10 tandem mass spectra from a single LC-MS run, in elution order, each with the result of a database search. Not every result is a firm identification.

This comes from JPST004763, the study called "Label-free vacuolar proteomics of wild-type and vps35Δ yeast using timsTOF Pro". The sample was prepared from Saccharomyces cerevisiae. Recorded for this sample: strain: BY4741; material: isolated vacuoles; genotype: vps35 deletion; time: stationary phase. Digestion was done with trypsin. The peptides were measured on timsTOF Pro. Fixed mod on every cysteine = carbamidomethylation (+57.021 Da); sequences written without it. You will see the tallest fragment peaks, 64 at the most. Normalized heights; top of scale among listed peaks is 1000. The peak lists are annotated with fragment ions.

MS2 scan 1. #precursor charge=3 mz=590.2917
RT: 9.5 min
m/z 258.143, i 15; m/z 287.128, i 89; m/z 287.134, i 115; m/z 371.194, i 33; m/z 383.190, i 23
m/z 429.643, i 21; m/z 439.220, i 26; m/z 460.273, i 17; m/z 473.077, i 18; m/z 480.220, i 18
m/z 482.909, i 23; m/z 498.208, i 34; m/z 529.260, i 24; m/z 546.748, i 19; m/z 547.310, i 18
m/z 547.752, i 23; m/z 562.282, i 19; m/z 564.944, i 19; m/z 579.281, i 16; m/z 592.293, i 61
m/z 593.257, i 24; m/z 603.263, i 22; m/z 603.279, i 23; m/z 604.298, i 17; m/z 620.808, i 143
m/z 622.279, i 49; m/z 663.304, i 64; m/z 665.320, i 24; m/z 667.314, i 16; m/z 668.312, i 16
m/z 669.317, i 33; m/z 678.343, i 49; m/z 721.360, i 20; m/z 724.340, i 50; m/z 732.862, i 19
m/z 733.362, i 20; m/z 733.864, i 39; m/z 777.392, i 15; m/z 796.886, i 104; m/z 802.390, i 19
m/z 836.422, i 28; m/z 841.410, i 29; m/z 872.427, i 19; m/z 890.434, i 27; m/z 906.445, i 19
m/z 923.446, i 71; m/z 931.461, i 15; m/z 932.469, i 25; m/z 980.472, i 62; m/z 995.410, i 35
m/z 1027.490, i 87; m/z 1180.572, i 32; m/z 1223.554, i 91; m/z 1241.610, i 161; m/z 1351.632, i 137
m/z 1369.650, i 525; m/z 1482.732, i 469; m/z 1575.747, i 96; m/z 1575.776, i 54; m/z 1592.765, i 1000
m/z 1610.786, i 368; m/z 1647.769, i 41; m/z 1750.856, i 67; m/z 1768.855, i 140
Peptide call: unidentified
A peptide near this m/z would explain some peaks: SNGSGTMSDVVK [z=2] - y4+ 460.273, y5+ 547.310, y8+ 836.422, y9+ 923.446, y10+ 980.472

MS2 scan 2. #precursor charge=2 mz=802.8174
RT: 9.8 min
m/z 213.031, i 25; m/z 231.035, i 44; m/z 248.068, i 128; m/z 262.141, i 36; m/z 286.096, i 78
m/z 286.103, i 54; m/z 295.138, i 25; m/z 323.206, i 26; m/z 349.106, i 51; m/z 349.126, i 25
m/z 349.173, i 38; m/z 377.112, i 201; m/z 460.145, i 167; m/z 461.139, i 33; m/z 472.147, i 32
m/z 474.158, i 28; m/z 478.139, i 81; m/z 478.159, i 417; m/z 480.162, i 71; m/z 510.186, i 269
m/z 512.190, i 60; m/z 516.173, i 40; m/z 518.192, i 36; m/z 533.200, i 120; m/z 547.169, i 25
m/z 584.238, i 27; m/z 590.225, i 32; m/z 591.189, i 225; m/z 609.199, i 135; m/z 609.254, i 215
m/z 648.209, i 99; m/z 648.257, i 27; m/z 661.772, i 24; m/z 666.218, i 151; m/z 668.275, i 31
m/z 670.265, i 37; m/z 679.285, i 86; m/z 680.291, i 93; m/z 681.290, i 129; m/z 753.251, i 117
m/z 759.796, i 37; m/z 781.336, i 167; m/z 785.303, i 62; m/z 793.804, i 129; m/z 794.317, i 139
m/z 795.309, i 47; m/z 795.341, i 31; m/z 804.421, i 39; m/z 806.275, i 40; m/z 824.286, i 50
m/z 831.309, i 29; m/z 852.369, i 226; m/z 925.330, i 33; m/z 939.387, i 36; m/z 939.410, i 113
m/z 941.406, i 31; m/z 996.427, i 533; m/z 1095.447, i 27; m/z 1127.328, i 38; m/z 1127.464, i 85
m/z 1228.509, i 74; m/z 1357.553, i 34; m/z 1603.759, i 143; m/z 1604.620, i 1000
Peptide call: no reliable match

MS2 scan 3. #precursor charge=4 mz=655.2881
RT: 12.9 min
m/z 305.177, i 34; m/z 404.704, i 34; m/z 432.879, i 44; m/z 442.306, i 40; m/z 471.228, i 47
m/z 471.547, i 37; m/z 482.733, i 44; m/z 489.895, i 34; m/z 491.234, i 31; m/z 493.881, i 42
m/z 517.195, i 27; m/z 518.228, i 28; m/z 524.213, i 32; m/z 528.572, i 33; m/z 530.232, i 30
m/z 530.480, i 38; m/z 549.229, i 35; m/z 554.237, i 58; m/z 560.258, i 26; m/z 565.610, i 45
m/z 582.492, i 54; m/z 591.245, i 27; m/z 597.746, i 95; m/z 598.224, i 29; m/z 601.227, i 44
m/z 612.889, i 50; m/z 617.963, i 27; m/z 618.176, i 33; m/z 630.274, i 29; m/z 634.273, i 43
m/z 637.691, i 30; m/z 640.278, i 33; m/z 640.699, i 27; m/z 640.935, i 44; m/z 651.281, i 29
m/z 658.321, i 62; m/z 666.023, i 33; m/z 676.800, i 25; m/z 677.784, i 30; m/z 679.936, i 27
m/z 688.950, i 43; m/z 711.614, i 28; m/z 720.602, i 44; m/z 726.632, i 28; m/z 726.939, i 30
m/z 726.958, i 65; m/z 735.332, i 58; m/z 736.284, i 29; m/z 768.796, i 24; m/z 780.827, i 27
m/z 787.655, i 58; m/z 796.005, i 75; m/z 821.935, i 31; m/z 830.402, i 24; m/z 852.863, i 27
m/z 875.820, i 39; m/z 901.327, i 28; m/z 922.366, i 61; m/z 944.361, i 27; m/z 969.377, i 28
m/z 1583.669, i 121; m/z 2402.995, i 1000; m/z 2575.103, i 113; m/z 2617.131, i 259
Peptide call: no confident match

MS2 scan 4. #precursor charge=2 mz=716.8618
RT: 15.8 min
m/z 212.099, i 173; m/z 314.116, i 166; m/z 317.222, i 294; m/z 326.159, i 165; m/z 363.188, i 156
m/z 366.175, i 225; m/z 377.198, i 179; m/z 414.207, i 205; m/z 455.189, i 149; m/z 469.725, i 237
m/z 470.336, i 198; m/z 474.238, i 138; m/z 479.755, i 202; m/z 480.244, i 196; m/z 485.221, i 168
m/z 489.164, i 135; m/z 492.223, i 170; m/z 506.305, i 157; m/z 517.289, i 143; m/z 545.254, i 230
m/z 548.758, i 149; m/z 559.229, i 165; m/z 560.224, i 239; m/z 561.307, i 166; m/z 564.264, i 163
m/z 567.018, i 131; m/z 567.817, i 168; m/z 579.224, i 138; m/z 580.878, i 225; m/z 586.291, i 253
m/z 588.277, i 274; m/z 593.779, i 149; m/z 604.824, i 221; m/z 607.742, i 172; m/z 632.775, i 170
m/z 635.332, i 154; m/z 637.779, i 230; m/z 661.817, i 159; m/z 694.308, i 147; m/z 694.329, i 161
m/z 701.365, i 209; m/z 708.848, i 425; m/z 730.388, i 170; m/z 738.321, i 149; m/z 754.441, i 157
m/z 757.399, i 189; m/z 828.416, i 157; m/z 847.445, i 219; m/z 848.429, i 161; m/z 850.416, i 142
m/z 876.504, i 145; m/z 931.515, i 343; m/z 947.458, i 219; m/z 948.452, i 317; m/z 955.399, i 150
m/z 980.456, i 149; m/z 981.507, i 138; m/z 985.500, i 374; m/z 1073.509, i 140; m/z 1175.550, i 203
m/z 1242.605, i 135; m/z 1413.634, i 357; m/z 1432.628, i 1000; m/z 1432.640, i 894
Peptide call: not identified

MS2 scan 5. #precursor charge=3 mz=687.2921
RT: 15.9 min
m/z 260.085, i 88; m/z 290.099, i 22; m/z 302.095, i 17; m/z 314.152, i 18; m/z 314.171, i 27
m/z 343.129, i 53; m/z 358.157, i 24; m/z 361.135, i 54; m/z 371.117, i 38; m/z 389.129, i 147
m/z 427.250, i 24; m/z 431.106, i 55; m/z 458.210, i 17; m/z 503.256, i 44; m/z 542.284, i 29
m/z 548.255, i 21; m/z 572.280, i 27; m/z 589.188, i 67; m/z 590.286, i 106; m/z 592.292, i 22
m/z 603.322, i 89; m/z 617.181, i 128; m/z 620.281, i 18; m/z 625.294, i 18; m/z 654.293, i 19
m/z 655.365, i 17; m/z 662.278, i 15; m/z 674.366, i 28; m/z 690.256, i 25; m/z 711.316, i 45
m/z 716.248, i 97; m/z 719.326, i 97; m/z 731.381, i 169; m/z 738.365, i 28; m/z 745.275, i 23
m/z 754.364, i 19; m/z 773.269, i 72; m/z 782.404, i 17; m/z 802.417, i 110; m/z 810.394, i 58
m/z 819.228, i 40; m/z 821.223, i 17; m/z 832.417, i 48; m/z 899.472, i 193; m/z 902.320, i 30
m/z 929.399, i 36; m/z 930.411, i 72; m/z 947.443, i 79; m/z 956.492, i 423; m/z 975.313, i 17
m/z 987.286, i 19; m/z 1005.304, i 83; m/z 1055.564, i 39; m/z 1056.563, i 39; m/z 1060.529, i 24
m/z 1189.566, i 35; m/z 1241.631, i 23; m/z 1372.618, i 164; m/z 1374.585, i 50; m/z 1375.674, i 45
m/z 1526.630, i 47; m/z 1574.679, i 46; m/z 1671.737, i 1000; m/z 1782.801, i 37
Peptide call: unidentified

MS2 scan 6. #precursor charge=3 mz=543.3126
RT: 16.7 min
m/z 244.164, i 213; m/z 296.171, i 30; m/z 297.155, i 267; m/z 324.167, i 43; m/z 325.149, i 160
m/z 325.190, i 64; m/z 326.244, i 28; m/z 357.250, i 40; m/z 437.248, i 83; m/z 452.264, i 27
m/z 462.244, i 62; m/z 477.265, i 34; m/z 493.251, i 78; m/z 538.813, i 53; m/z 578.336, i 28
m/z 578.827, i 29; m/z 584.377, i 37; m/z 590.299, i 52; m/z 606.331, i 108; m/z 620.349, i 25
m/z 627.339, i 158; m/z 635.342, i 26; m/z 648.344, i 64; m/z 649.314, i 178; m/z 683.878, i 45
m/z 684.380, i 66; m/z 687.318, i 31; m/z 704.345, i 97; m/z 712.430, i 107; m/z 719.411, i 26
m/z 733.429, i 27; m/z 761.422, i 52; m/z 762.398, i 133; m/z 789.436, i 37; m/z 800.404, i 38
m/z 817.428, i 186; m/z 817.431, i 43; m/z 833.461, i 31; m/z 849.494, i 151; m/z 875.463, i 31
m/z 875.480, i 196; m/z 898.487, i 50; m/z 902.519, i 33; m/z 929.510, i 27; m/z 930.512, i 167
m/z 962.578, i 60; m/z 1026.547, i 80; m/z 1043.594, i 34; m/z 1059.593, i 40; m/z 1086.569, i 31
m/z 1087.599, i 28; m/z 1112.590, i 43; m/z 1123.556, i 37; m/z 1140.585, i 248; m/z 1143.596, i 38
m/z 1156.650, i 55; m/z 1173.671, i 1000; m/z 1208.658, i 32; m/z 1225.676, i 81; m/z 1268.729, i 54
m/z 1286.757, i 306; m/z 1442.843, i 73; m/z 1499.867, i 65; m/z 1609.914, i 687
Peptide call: unidentified

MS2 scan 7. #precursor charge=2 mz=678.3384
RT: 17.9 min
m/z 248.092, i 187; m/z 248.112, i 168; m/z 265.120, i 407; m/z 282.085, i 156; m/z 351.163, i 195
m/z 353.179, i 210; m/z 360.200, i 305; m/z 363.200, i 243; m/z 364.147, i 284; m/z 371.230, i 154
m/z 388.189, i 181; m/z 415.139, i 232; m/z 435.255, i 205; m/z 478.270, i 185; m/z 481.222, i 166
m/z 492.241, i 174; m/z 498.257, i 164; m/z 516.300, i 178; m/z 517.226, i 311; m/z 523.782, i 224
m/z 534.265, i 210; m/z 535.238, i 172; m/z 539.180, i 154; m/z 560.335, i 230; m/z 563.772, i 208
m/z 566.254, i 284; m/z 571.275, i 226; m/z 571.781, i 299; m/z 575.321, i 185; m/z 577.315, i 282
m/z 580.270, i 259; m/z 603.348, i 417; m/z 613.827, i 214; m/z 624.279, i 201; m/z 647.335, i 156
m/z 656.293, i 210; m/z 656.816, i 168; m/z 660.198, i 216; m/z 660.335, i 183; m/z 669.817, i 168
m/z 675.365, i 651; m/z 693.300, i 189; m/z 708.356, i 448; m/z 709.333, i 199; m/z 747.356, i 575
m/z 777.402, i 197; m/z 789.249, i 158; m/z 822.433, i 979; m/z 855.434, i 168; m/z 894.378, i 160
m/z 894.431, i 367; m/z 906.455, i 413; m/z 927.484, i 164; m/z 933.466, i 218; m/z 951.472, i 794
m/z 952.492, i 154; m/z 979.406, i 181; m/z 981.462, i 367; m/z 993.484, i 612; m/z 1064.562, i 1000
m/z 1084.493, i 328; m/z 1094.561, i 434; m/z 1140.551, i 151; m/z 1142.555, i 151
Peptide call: no peptide assigned

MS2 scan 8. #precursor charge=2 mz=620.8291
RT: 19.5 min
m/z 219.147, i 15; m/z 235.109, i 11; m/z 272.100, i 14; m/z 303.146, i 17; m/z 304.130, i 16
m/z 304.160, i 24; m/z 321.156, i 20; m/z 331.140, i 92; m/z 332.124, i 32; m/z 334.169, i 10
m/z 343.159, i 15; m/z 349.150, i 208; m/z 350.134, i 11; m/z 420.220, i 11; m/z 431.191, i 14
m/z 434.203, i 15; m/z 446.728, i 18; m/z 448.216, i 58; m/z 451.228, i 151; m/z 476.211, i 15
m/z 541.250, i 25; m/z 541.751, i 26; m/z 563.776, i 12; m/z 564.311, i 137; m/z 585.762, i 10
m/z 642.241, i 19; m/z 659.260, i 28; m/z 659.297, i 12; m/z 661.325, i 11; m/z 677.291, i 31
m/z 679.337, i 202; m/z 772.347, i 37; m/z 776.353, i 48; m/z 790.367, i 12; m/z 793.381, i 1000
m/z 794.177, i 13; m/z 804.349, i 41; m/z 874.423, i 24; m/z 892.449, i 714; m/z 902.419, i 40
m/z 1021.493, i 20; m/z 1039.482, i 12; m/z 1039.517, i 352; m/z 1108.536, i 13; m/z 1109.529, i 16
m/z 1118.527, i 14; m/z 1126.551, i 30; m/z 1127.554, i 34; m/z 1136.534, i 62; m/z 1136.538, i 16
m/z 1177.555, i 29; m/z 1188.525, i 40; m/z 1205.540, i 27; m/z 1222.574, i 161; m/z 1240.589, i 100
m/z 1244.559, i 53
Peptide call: not identified

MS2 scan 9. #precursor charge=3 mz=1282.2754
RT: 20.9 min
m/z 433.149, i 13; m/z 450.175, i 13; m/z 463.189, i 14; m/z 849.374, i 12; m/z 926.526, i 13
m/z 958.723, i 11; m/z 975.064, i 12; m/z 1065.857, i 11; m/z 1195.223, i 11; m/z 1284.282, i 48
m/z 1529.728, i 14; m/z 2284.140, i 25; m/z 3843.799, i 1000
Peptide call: none found

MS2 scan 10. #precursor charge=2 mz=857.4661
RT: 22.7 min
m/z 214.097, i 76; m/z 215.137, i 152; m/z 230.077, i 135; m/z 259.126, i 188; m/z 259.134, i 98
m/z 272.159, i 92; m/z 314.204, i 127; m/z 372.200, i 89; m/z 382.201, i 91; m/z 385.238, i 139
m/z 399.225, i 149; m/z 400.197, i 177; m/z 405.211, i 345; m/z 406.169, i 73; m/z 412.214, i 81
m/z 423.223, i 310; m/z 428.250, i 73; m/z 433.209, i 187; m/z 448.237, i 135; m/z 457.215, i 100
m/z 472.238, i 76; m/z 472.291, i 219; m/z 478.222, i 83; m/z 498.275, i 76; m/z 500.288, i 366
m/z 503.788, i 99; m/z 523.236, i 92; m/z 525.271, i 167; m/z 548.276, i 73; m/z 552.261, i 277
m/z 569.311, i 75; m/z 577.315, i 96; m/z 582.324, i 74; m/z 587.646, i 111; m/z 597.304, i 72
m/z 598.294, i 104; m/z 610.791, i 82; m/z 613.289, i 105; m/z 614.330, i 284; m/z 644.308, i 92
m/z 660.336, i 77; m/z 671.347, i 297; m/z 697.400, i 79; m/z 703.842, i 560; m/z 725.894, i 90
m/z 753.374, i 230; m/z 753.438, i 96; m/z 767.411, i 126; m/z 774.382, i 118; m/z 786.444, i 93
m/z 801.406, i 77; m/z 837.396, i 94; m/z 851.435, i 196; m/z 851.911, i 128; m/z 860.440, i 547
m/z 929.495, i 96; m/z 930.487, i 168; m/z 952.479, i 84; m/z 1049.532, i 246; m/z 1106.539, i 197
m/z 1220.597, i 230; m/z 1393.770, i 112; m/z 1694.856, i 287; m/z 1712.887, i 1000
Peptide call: no peptide assigned